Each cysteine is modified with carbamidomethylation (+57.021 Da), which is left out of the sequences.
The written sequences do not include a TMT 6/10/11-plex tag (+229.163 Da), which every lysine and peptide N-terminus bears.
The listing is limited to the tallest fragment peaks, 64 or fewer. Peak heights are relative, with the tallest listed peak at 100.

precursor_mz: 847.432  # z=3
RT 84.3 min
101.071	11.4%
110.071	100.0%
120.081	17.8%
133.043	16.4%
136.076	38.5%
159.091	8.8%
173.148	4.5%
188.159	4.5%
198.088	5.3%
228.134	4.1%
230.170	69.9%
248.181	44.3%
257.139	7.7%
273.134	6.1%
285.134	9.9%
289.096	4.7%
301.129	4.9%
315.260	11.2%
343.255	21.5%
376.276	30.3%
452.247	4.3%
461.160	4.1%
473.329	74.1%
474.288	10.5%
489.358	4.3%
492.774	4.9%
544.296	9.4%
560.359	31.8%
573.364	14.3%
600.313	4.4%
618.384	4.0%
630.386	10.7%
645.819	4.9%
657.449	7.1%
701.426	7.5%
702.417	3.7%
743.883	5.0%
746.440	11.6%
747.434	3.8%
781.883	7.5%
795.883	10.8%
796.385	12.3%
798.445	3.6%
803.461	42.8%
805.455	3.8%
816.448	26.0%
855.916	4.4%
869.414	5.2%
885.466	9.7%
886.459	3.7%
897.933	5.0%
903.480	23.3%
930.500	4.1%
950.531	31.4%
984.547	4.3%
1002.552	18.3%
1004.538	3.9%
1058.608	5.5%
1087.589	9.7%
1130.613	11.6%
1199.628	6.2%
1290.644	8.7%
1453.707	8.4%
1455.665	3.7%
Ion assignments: immonium Q at 101.071; immonium H at 110.071; immonium F at 120.081; immonium C(cam) at 133.043; immonium Y at 136.076; immonium W at 159.091; internal VQ at 228.134; cleaved tag at 230.170; internal HF-CO at 257.139; internal YH-CO at 273.134; internal HF at 285.134; internal QC at 289.096; internal YH at 301.129; a1 at 315.260; b1 at 343.255; y1 at 376.276; internal CYH at 461.160; y2 at 473.329; y7++ at 544.296; y3 at 560.359; b3 at 573.364; b4 at 630.386; b5 at 701.426; y4 at 746.440; b12++ at 795.883; b12++ iso1 at 796.385; b6-H2O at 798.445; y5 at 803.461; b6 at 816.448; b13++ at 869.414; b7-H2O at 885.466; b14++ at 897.933; b7 at 903.480; y6 at 950.531; b8-H2O at 984.547; b8 at 1002.552; y7 at 1087.589; b9 at 1130.613; b10 at 1290.644; b11 at 1453.707
ID: IMVGADSVQCYHFGWSPK
Confidence: firm, 99%
Elemental formula: C110[13C]8H176N26[15N]2O30S2 | Monoisotopic mass: 2539.2758 Da | Intensity explained: 83% | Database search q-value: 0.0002

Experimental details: Sampled organism(s): Bos taurus. Experimental condition: material: serum; time: 12-24 h after calving; mixed groups: retained placenta and physiologic puerperium samples plus pooled internal standard. Proteolysis was carried out with trypsin. Instrument of acquisition: Q Exactive.